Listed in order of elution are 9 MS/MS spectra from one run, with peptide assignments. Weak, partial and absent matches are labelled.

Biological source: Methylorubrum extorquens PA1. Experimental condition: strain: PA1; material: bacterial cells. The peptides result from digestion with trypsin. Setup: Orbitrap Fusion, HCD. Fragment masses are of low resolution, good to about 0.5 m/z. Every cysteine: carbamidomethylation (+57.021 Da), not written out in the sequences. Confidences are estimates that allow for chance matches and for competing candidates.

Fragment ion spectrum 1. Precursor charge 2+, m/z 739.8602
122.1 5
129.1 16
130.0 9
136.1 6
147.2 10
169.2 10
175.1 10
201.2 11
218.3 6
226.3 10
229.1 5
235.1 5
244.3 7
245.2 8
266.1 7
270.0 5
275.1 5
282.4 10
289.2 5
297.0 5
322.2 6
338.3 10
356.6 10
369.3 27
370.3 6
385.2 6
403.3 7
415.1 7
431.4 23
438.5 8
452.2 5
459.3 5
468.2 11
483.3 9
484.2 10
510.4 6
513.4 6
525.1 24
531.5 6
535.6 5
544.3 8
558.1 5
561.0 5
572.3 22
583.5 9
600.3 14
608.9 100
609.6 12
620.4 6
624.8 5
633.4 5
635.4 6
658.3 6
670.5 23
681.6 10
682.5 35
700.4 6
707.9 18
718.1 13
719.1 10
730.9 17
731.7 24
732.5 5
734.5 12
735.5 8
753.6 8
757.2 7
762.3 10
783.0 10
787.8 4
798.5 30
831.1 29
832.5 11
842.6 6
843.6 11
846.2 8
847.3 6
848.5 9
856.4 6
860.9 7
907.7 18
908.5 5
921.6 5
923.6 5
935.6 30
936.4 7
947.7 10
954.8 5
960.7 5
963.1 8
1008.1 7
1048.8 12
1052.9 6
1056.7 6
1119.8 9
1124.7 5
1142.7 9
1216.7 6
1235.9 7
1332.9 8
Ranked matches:
1) DFPALHQSVN[+0.9840]GHR - 95%
Neutral mass: 1477.706 Da
Marked peaks:
- b2-H2O, 245.2
- y3, 369.3
- y3 isotope, 370.3
- a4, 403.3
- b4, 431.4
- y4, 484.2
- y9^2+, 525.1
- b5, 544.3
- y5, 583.5
- y11^2+, 608.9
- y6, 670.5
- b6, 681.6
- y12^2+, 682.5
- parent-H2O^2+, 730.9
- y7, 798.5
- y8, 935.6
- y8 isotope, 936.4
- y10, 1119.8
- y11, 1216.7

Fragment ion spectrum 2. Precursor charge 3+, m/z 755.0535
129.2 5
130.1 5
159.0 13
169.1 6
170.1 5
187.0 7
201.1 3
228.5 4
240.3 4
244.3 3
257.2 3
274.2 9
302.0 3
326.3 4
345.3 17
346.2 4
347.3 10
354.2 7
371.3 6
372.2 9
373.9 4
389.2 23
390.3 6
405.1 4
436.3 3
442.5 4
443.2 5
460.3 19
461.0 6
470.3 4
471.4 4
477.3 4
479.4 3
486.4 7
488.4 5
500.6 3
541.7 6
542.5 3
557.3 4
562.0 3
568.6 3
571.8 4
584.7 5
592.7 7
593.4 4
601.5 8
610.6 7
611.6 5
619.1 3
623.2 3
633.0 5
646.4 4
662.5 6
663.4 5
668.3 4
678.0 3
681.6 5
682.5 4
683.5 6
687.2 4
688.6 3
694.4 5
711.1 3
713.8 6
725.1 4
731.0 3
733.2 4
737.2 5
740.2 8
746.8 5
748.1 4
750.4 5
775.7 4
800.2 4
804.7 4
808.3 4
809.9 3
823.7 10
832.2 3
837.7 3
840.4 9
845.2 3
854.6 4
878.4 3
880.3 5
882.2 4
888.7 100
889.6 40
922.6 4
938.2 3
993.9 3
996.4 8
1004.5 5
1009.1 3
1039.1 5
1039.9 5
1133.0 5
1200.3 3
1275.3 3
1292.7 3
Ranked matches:
1) WSDVPAEN[+0.9840]GNAQALKAPAPAVR - 85%
2) WSDVPAENGN[+0.9840]AQALKAPAPAVR - 5%
Neutral mass: 2262.139 Da
Marked peaks (best match):
- imm W, 159.0
- y2 or b2, 274.2
- y3, 345.3
- b3-NH3, 372.2
- b3, 389.2
- b3 isotope, 390.3
- a4, 460.3
- b4-H2O, 470.3
- y15^2+, 740.2
- y17^2+, 840.4
- y18^2+, 888.7
- y9, 922.6
- y19^2+, 938.2
- y21^2+, 1039.1

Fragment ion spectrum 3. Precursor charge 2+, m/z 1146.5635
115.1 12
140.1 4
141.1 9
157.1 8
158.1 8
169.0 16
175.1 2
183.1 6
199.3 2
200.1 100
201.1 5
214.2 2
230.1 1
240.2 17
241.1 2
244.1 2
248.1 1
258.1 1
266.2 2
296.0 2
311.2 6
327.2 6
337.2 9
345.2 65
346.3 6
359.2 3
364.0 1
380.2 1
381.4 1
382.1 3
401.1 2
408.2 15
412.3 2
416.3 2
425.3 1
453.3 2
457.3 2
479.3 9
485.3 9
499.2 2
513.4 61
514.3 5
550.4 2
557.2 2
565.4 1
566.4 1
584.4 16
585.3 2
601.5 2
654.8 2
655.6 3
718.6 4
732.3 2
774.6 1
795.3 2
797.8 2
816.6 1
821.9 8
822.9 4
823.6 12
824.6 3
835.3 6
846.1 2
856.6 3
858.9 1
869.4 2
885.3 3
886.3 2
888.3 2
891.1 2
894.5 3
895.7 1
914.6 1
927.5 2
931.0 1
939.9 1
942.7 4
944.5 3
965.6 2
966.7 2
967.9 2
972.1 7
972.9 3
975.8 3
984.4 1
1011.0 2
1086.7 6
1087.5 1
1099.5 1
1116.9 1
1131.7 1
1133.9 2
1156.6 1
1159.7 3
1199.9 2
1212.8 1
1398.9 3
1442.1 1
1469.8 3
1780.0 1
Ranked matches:
1) [+43.0058]-RPGMPSFSQQPAAAPAAAPAPAAS - 90%
Neutral mass: 2291.112 Da
Marked peaks:
- b1, 200.1
- y4-H2O, 327.2
- b3-NH3, 337.2
- y4, 345.2
- y5, 416.3
- b4, 485.3
- y6, 513.4
- y6 isotope, 514.3
- y7, 584.4
- y7 isotope, 585.3
- y10, 823.6
- y10 isotope, 824.6
- y11, 894.5
- y11 isotope, 895.7
- b10, 1159.7
- b14, 1469.8
- b18, 1780.0

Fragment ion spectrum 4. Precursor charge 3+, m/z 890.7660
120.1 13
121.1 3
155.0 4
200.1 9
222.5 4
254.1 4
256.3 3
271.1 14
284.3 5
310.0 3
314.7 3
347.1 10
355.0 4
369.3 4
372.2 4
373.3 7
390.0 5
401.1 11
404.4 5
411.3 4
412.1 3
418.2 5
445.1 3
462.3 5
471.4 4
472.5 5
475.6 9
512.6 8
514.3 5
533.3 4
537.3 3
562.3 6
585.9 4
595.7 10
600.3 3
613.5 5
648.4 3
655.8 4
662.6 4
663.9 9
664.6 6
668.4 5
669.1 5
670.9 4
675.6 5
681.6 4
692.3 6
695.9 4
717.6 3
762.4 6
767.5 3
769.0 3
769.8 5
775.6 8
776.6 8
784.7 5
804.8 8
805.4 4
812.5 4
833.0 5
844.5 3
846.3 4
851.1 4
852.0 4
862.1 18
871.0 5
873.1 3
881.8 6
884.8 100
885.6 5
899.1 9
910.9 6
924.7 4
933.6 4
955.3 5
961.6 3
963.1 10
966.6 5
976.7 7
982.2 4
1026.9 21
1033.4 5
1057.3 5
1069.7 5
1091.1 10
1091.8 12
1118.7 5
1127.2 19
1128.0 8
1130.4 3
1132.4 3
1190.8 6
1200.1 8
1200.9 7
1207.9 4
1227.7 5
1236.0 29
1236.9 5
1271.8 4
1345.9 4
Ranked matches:
1) QAAFAETLDGQRDAYASVIEEGTAR at M+1 - 85%
2) QAAFAETLDGQ[+0.9840]RDAYASVIEEGTAR - 10%
Neutral mass: 2669.276 Da (M+1 peak)
Marked peaks (best match):
- imm F, 120.1
- b2, 200.1
- b3, 271.1
- y3, 347.1
- b4-NH3, 401.1
- b4, 418.2
- y5, 533.3
- y7, 775.6
- y16^2+, 862.1
- parent-H2O^3+, 884.8
- y9, 961.6
- y19^2+, 1026.9
- y20^2+, 1091.1
- b11, 1132.4
- y22^2+, 1200.1
- y23^2+, 1236.0

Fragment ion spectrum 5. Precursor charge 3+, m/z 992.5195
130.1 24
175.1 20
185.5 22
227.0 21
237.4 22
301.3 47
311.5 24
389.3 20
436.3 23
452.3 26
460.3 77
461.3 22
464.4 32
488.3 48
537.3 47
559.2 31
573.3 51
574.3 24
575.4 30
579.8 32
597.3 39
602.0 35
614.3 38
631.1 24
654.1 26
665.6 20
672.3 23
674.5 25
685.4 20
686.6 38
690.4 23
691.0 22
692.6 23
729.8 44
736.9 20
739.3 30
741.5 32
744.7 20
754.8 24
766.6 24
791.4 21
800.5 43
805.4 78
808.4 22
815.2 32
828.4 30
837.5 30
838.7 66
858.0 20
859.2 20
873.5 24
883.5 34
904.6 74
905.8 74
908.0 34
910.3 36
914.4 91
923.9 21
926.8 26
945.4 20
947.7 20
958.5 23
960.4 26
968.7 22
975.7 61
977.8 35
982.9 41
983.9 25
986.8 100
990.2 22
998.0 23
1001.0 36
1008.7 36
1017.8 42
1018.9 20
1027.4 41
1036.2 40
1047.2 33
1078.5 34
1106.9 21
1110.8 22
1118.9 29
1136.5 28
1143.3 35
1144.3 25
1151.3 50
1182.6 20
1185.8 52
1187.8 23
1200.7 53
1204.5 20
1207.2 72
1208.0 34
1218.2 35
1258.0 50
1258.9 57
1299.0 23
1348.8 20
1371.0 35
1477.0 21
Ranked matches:
1) RITVAEAYAPLIAEESDKLVDDDALTR at M+1 - 99%
Neutral mass: 2974.537 Da (M+1 peak)
Marked peaks:
- y1, 175.1
- y3, 389.3
- y4, 460.3
- y4 isotope, 461.3
- y5, 575.4
- y11^2+, 631.1
- y12^2+, 674.5
- y6, 690.4
- y13^2+, 739.3
- b7, 741.5
- y7, 805.4
- b16^2+, 858.0
- y8 or b8, 904.6
- a9, 947.7
- b9, 975.7
- y9, 1017.8
- y9 isotope, 1018.9
- y19^2+ or b19^2+, 1036.2
- b21^2+, 1143.3
- b11, 1185.8
- b22^2+, 1200.7
- b12, 1299.0
- y13, 1477.0

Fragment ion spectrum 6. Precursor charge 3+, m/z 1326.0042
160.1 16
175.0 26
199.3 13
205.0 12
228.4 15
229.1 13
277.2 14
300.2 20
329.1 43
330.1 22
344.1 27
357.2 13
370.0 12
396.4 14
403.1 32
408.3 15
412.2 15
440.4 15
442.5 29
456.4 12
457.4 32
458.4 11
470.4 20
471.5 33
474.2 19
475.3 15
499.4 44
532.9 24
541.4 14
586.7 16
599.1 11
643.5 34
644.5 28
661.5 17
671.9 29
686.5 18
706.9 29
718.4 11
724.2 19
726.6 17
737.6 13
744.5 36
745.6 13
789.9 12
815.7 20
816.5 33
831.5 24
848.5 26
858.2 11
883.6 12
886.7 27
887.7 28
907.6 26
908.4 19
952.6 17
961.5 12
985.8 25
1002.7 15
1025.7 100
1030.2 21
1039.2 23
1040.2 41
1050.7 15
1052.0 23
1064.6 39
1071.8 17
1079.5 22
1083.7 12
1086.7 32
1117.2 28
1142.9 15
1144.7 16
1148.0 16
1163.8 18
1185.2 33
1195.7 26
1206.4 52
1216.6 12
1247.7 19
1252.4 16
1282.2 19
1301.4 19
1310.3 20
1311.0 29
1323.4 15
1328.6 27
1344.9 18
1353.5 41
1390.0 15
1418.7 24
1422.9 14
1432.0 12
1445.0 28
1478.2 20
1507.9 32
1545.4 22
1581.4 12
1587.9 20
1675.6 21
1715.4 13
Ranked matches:
1) ILFEGAQGALLDVDHGTYPFVTSSNTVAGQAATGSGLGPR at M+1 - 70%
Neutral mass: 3974.991 Da (M+1 peak)
Marked peaks:
- a2, 199.3
- y3, 329.1
- y9^2+, 408.3
- y4, 442.5
- y5, 499.4
- y7, 643.5
- y8, 744.5
- y8 isotope, 745.6
- b8, 816.5
- b23^2+, 1216.6
- y29^2+, 1432.0

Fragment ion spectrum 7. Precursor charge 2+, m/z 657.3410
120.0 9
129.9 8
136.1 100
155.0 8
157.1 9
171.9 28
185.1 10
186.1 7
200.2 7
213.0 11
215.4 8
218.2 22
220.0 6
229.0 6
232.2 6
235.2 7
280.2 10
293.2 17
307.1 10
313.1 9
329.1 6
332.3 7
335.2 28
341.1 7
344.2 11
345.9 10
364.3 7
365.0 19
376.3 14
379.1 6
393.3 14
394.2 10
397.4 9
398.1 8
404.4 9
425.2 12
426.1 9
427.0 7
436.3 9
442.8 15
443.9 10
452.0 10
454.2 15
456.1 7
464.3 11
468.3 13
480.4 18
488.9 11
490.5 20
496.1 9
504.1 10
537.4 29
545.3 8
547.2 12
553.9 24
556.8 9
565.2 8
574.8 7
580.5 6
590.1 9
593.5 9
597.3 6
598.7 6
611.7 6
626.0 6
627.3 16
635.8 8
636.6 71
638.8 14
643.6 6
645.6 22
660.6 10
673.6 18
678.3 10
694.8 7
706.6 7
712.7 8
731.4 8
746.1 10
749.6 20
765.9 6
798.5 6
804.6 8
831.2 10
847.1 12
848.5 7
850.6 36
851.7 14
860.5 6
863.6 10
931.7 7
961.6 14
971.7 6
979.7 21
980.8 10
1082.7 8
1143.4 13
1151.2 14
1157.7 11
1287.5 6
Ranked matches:
1) [+43.0058]-GAYETIVTAFAK - 85%
Neutral mass: 1312.667 Da
Marked peaks:
- imm F, 120.0
- imm Y, 136.1
- b2, 171.9
- y2-H2O, 200.2
- y2, 218.2
- b3, 335.2
- y4 or a4, 436.3
- b4, 464.3
- y9^2+, 490.5
- y5, 537.4
- b5-H2O, 547.2
- b5, 565.2
- y6, 636.6
- b6, 678.3
- y7-H2O, 731.4
- y7, 749.6
- y8, 850.6
- y8 isotope, 851.7
- b8-H2O, 860.5
- y9-H2O, 961.6
- y9, 979.7
- y9 isotope, 980.8

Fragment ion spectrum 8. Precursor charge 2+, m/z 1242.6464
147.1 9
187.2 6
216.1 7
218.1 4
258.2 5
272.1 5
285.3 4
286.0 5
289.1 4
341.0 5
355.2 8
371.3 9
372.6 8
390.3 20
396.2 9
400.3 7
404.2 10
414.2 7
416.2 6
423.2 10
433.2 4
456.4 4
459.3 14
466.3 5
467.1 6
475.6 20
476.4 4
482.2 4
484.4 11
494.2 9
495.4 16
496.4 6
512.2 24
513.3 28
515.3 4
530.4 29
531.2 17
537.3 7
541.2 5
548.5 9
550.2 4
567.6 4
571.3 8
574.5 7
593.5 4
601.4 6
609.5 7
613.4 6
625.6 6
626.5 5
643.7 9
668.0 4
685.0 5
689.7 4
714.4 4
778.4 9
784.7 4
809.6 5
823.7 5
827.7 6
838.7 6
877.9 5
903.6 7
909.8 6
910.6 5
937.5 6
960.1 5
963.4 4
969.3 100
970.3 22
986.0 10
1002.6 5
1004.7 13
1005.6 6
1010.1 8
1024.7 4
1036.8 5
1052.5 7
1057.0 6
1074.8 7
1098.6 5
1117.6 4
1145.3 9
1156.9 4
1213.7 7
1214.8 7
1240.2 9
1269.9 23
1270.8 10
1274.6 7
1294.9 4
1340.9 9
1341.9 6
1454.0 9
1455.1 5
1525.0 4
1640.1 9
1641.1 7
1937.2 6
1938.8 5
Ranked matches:
1) SSNTSAPSLN[+0.9840]ALAGPLVESLVADAAK - 95%
Neutral mass: 2483.278 Da
Marked peaks:
- y1 or a2, 147.1
- y2, 218.1
- b3-NH3, 272.1
- b4, 390.3
- y4, 404.2
- b5-H2O, 459.3
- y5, 475.6
- b6-H2O, 530.4
- b6, 548.5
- y6, 574.5
- b8-H2O, 714.4
- b9-H2O, 827.7
- y9, 903.6
- y20^2+, 969.3
- y10, 1002.6
- y21^2+, 1004.7
- y13, 1269.9
- y13 isotope, 1270.8
- y14, 1340.9
- y14 isotope, 1341.9
- y15, 1454.0
- y15 isotope, 1455.1
- y16, 1525.0
- y17, 1640.1
- y17 isotope, 1641.1
- y20, 1937.2

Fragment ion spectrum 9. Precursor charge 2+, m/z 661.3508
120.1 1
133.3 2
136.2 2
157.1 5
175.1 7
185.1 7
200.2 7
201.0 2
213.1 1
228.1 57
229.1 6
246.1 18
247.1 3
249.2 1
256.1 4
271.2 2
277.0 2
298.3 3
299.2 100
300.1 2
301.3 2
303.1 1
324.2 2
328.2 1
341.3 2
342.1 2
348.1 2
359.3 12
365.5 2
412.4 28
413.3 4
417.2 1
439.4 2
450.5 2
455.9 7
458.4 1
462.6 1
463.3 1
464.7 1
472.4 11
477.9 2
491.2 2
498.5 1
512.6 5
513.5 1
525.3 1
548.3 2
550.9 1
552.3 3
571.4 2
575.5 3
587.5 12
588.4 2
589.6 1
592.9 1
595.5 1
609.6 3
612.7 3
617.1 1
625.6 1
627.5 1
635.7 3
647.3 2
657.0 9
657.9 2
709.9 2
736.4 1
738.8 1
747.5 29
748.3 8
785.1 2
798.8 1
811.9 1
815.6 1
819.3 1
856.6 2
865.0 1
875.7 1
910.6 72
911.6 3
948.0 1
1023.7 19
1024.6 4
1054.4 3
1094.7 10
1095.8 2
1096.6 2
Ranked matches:
1) [+43.0058]-AIALYCDLIAR - 85%
Neutral mass: 1320.687 Da
Marked peaks:
- imm Y, 136.2
- y1-H2O, 157.1
- y1, 175.1
- a2, 200.2
- b2, 228.1
- y2, 246.1
- b3, 299.2
- y3, 359.3
- b4, 412.4
- b4 isotope, 413.3
- y7^2+, 455.9
- y4, 472.4
- y8^2+, 512.6
- b5, 575.5
- y5, 587.5
- y5 isotope, 588.4
- y6, 747.5
- y6 isotope, 748.3
- y7, 910.6
- y7 isotope, 911.6
- y8, 1023.7
- y8 isotope, 1024.6
- y9, 1094.7
- y9 isotope, 1095.8